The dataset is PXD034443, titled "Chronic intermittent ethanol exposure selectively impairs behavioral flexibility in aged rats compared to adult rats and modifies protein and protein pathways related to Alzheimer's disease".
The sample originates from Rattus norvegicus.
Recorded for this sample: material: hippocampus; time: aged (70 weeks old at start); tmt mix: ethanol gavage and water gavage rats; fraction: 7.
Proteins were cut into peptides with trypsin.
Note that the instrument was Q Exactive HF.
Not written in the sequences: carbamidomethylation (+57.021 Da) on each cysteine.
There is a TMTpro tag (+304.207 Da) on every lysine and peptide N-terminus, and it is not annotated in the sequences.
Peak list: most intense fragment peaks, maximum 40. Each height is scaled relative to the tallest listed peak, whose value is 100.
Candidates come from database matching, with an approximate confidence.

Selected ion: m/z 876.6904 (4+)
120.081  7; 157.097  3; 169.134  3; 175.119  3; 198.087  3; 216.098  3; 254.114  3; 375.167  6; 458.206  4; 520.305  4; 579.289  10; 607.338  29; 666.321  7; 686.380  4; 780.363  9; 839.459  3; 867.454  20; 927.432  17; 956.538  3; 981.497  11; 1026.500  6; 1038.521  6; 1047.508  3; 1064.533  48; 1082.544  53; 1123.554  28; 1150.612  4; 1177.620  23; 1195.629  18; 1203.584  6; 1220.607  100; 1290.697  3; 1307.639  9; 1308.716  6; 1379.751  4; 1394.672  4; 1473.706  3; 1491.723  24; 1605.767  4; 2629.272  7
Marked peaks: y1 at 175.12, y5 at 579.29, y6 at 666.32, y7 at 780.36, y8 at 927.43, y9 at 1026.50, y10 at 1123.55, y11 at 1220.61, y12 at 1307.64, y13 at 1394.67, y14 at 1491.72, y15 at 1605.77, b3 at 520.31, b4 at 607.34, b6 at 867.45, b7 at 981.50, b8 at 1082.54, b9 at 1195.63, b10 at 1308.72, b11 at 1379.75, y11-NH3 at 1203.58, y14-H2O at 1473.71, b5-H2O at 686.38, b8-H2O at 1064.53, b9-H2O at 1177.62, b10-H2O at 1290.70, a6 at 839.46, VG internal at 157.10, NT-H2O internal at 198.09, NT internal at 216.10, PYN internal at 375.17, immonium F at 120.08
Call: GGTSPYNTLIAESVGFNPSSPPVFNSPGSYR
Probability correct: 0.99
PTMs: only the fixed ones
Molecular formula: C151[13C]7H236N38[15N]2O50
Precursor error: -0.1 ppm
Share of listed intensity explained: 94%
Source protein: Adhesion G protein-coupled receptor L1 (Adgrl1, O88917)
Species: Rattus norvegicus
Observed mass: 3502.732 Da
Order taken from the database: G1-T3, P5-Y6, E12-F16, P27-Y30